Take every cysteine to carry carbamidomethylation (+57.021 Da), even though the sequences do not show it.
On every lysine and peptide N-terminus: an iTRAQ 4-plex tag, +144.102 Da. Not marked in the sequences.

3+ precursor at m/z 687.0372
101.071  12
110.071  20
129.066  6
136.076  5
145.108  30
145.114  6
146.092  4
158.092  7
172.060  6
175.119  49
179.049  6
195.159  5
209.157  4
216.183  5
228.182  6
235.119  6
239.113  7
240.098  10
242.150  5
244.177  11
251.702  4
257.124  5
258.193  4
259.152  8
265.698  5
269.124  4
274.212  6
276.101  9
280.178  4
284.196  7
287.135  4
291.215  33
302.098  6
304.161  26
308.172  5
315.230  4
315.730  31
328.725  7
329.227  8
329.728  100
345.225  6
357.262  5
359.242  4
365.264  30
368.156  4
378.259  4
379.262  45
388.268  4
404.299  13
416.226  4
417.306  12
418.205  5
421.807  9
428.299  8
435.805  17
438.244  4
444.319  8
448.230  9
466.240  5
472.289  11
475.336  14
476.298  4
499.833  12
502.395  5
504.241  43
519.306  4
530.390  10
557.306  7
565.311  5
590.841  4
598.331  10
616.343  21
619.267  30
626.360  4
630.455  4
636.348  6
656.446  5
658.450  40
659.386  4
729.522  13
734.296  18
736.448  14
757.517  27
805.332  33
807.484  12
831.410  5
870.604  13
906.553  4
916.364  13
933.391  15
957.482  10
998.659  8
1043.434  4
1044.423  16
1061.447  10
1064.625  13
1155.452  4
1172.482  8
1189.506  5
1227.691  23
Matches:
1) KIQVLQQQADDAEER - 99%
Modified residues: only the fixed ones
Molecular formula: C81[13C]6H147N25[15N]2O30
Calculated mass: 2058.0949 Da
Precursor mass error: -2.5 ppm
Cleavages seen: 13 of 14
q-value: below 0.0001
Fragment ions: y1 +R 175.119, y2 +E 304.161, y4 +AE 504.241, y5 +D 619.267, y6 +D 734.296, y7 +A 805.332, y8 +Q 933.391, y9 +Q 1061.447, y10 +Q 1189.506, b1 +K 417.306, b1++ 209.157, b2 +I 530.390, b2++ 265.698, b3 +Q 658.450, b3++ 329.728, b4 +V 757.517, b4++ 379.262, b5 +L 870.604, b5++ 435.805, b6 +Q 998.659, b6++ 499.833, y1-NH3 158.092, y2-NH3 287.135, y8-NH3 916.364, y9-H2O 1043.434, y9-NH3 1044.423, y10-NH3 1172.482, a2 502.395, a3 630.455, a4 729.522, int IQ 242.150, int QQ 257.124, int ADD 302.098, immonium Q 101.071, intact tag 145.108

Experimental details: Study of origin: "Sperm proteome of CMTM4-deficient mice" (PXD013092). Biological source: Mus musculus. Experimental condition: material: sperm; itraq mix: Cmtm4 knockout and wild type. The digesting enzyme was trypsin. Which instrument? Q Exactive.